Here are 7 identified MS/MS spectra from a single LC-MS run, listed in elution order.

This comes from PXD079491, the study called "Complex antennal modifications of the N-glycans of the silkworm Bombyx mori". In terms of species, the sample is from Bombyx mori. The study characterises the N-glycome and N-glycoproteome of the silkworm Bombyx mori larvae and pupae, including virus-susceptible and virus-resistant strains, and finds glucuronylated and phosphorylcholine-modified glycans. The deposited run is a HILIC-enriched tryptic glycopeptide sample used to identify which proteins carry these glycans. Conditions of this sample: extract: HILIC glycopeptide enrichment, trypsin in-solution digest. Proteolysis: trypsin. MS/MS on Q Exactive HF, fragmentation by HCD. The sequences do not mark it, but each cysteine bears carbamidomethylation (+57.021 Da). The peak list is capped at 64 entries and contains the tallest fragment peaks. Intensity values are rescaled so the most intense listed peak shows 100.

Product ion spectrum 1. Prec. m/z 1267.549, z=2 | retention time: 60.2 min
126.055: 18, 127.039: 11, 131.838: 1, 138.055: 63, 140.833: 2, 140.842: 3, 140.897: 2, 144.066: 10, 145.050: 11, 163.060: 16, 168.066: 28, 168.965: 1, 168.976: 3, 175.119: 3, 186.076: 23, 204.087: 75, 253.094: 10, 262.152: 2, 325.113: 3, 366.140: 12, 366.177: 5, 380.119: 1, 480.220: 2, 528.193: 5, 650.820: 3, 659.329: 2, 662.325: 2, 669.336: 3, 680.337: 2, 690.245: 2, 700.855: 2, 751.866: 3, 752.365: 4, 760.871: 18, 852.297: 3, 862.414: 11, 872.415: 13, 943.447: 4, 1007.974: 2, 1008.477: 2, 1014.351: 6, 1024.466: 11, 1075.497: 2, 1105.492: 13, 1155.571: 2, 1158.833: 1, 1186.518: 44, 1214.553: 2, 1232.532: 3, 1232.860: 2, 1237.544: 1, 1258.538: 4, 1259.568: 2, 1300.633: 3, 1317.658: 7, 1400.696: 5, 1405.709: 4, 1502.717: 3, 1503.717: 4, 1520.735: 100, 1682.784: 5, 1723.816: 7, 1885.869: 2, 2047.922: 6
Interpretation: DHLNTVYN(+1216.42)VSR, fairly confident
Peak identities:
- HexNAc fragment oxonium, 138.055
- HexNAc fragment oxonium, 144.066
- HexNAc-2H2O oxonium, 168.066
- y1, 175.119
- HexNAc-H2O oxonium, 186.076
- HexNAc oxonium, 204.087
- b2, 253.094
- y2, 262.152
- HexHexNAc oxonium, 366.140
- b3, 366.177
- b4, 480.220
- Hex2HexNAc oxonium, 528.193
- Y0^2, 659.329
- b6-18, 662.325
- b6, 680.337
- Y1^2, 760.871
- Y2^2, 862.414
- Y4^2, 1024.466
- Y5^2, 1105.492
- Y0, 1317.658
- Y1, 1520.735
- Y2, 1723.816
- Y3, 1885.869
- Y4, 2047.922

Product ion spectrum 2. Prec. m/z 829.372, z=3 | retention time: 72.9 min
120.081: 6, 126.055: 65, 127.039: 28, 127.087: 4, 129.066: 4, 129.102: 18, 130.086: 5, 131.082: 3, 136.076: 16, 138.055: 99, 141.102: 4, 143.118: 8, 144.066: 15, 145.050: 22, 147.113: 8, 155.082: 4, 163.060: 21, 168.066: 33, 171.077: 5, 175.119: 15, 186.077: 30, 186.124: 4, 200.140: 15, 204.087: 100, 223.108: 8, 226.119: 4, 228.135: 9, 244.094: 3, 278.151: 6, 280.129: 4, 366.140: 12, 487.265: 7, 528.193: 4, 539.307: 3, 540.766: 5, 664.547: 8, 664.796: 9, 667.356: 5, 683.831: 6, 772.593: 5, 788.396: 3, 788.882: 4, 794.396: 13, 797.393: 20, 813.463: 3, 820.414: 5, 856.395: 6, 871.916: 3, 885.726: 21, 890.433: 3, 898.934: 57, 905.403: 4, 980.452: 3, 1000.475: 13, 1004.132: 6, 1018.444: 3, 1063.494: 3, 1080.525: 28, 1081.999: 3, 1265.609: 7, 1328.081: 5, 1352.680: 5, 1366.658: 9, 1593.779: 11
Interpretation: N(+892.32)ITGQPWEEHQVR, fairly confident
Peak identities:
- HexNAc fragment oxonium, 138.055
- HexNAc fragment oxonium, 144.066
- HexNAc-2H2O oxonium, 168.066
- y1, 175.119
- HexNAc-H2O oxonium, 186.077
- a2, 200.140
- HexNAc oxonium, 204.087
- internal QP, 226.119
- b2, 228.135
- HexHexNAc oxonium, 366.140
- Hex2HexNAc oxonium, 528.193
- y4, 539.307
- y8^2, 540.766
- y11^2, 683.831
- b7, 797.393
- Y1^2, 898.934
- Y2^2, 1000.475
- y8-17, 1063.494
- y8, 1080.525
- y10, 1265.609
- y11, 1366.658
- Y0, 1593.779

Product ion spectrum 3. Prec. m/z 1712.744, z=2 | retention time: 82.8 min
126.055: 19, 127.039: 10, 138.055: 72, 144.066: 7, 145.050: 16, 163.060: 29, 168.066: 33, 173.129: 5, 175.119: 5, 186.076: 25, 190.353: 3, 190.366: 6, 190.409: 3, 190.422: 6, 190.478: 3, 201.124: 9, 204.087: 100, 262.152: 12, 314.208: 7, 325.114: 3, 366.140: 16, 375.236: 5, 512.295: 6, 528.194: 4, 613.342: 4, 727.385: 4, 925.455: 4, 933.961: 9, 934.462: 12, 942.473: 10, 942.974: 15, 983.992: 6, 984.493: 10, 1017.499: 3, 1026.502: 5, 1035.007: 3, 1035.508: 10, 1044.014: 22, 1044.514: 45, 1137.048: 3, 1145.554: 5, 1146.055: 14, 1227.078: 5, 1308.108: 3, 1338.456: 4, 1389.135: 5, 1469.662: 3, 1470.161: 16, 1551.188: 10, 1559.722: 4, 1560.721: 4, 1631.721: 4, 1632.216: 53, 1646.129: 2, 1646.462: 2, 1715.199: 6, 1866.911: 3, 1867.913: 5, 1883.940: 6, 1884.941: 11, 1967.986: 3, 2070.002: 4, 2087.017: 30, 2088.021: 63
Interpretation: TVIVDNNTWNNTHISR with an N-glycan of composition HexNAc2Hex7 (+1540.529 Da) (unlocalised), fairly confident
Peak identities:
- HexNAc fragment oxonium, 138.055
- HexNAc fragment oxonium, 144.066
- HexNAc-2H2O oxonium, 168.066
- a2, 173.129
- y1, 175.119
- HexNAc-H2O oxonium, 186.076
- b2, 201.124
- HexNAc oxonium, 204.087
- y2, 262.152
- b3, 314.208
- HexHexNAc oxonium, 366.140
- y3, 375.236
- y4, 512.295
- Hex2HexNAc oxonium, 528.194
- y5, 613.342
- y6, 727.385
- Y0^2, 942.473
- Y0^2+i, 942.974
- Y1^2, 1044.014
- Y1^2+i, 1044.514
- Y2^2, 1145.554
- Y0, 1883.940
- Y0+i, 1884.941
- Y1, 2087.017
- Y1+i, 2088.021

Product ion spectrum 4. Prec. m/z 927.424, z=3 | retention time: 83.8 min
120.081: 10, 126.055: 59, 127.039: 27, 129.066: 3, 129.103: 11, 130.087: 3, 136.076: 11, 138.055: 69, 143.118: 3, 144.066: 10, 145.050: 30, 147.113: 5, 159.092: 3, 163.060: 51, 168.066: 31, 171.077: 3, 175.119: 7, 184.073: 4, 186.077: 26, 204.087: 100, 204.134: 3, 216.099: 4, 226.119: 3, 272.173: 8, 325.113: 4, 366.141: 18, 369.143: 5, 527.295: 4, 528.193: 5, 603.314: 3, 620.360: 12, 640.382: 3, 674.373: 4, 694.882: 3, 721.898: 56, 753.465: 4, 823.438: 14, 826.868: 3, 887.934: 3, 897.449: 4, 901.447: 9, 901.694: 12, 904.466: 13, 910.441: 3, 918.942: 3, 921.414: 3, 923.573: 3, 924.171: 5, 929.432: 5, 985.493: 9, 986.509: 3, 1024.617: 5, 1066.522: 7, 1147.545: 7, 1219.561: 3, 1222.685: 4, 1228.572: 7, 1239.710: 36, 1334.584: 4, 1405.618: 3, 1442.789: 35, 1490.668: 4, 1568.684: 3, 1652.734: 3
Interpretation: NTTGLLLSVHGK with an N-glycan of about 1541 Da, composition not settled, fairly confident
Peak identities:
- y1-18, 129.103
- y1-17, 130.087
- HexNAc fragment oxonium, 138.055
- HexNAc fragment oxonium, 144.066
- y1, 147.113
- HexNAc-2H2O oxonium, 168.066
- HexNAc-H2O oxonium, 186.077
- HexNAc oxonium, 204.087
- y2, 204.134
- b2, 216.099
- HexHexNAc oxonium, 366.141
- y5, 527.295
- Hex2HexNAc oxonium, 528.193
- Y3^3, 603.314
- Y0^2, 620.360
- y6, 640.382
- Y1^2, 721.898
- y7, 753.465
- Y2^2, 823.438
- Y3^2, 904.466
- y9, 923.573
- Y4^2, 985.493
- y10, 1024.617
- Y5^2, 1066.522
- Y0, 1239.710
- Y1, 1442.789

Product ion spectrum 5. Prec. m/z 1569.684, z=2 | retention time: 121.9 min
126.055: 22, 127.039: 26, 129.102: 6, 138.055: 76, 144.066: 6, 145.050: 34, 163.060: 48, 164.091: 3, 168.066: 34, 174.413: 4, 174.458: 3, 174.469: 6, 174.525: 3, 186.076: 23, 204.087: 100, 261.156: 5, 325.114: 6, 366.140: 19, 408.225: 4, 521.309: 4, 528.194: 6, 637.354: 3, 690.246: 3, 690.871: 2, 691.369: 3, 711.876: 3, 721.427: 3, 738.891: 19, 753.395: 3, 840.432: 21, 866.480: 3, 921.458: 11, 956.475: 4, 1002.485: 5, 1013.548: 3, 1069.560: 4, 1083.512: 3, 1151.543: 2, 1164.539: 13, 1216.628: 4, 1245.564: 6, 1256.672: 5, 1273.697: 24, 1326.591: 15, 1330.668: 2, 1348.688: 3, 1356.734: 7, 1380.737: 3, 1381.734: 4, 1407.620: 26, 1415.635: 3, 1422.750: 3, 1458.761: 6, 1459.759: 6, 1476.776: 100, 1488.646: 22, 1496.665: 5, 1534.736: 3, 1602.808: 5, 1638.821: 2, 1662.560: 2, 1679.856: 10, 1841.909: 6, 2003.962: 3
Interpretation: KYNFTVLFNK plus an N-glycan near 1865 Da; its composition is open, fairly confident
Peak identities:
- y1-18, 129.102
- HexNAc fragment oxonium, 138.055
- HexNAc fragment oxonium, 144.066
- HexNAc-2H2O oxonium, 168.066
- HexNAc-H2O oxonium, 186.076
- HexNAc oxonium, 204.087
- y2, 261.156
- HexHexNAc oxonium, 366.140
- y3, 408.225
- y4, 521.309
- Hex2HexNAc oxonium, 528.194
- Y0^2, 637.354
- y6, 721.427
- Y1^2, 738.891
- b6, 753.395
- Y2^2, 840.432
- b7, 866.480
- Y3^2, 921.458
- Y4^2, 1002.485
- b8, 1013.548
- Y5^2, 1083.512
- Y0, 1273.697
- Y1, 1476.776
- Y2, 1679.856
- Y3, 1841.909
- Y4, 2003.962

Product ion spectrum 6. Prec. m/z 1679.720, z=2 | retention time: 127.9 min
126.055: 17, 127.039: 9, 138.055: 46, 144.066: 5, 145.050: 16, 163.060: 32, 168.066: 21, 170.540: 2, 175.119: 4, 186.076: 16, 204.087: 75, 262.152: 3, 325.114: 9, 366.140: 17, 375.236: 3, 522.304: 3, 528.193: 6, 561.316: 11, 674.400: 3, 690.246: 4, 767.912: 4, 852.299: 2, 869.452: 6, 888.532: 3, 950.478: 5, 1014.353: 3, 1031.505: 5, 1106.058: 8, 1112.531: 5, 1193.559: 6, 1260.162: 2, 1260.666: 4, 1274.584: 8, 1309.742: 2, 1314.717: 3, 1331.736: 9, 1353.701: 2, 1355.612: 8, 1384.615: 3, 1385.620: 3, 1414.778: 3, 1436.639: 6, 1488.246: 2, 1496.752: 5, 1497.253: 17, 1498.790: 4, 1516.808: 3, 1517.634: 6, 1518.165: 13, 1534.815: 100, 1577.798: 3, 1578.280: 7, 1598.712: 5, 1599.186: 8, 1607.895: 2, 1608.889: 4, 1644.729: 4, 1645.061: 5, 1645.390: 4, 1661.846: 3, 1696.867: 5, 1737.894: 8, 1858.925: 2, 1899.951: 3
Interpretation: LSN(+2026.69)ETLIWISR, fairly confident
Peak identities:
- HexNAc fragment oxonium, 138.055
- HexNAc fragment oxonium, 144.066
- HexNAc-2H2O oxonium, 168.066
- y1, 175.119
- HexNAc-H2O oxonium, 186.076
- HexNAc oxonium, 204.087
- y2, 262.152
- HexHexNAc oxonium, 366.140
- y3, 375.236
- Hex2HexNAc oxonium, 528.193
- y4, 561.316
- y5, 674.400
- Y1^2, 767.912
- Y2^2, 869.452
- y7, 888.532
- Y3^2, 950.478
- Y4^2, 1031.505
- Y5^2, 1112.531
- Y0, 1331.736
- Y1, 1534.815
- Y2, 1737.894
- Y3, 1899.951

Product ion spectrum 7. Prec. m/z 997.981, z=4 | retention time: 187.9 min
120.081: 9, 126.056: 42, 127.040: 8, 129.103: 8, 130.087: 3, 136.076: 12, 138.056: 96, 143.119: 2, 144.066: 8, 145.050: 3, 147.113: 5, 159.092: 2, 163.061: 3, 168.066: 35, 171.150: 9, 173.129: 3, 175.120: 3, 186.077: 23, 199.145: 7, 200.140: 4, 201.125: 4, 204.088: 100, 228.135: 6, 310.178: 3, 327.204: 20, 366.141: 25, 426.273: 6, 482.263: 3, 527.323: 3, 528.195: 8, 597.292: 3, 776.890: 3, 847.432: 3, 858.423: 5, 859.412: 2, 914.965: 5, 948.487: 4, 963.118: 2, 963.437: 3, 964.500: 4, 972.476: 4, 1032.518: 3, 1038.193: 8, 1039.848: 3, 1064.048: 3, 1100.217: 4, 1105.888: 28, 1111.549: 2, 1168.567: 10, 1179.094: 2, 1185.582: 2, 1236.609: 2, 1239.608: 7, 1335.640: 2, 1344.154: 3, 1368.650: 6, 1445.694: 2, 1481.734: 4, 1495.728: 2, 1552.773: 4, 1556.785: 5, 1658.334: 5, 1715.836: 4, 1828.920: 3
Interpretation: VVQVTNDTEQAVIYALEAGYTHIDTAYK plus an N-glycan near 876 Da; its composition is open, fairly confident
Peak identities:
- y1-18, 129.103
- y1-17, 130.087
- Imm-Y, 136.076
- HexNAc fragment oxonium, 138.056
- HexNAc fragment oxonium, 144.066
- y1, 147.113
- HexNAc-2H2O oxonium, 168.066
- a2, 171.150
- internal VT-28, 173.129
- HexNAc-H2O oxonium, 186.077
- b2, 199.145
- internal VQ-28, 200.140
- internal VT, 201.125
- HexNAc oxonium, 204.088
- internal VQ, 228.135
- y2, 310.178
- b3, 327.204
- HexHexNAc oxonium, 366.141
- b4, 426.273
- y4, 482.263
- b5, 527.323
- Hex2HexNAc oxonium, 528.195
- y5, 597.292
- y14^2, 776.890
- y7, 847.432
- y15^2, 858.423
- y16^2, 914.965
- y8, 948.487
- y17^2, 964.500
- Y0^3, 1038.193
- y19^2, 1064.048
- Y1^3, 1105.888
- y9, 1111.549
- y10, 1168.567
- y21^2, 1179.094
- b11, 1185.582
- y22^2, 1236.609
- y11, 1239.608
- y24-17^2, 1335.640
- y24^2, 1344.154
- y12, 1368.650
- y13, 1481.734
- y14, 1552.773
- Y0^2, 1556.785
- Y1^2, 1658.334
- y15, 1715.836
- y16, 1828.920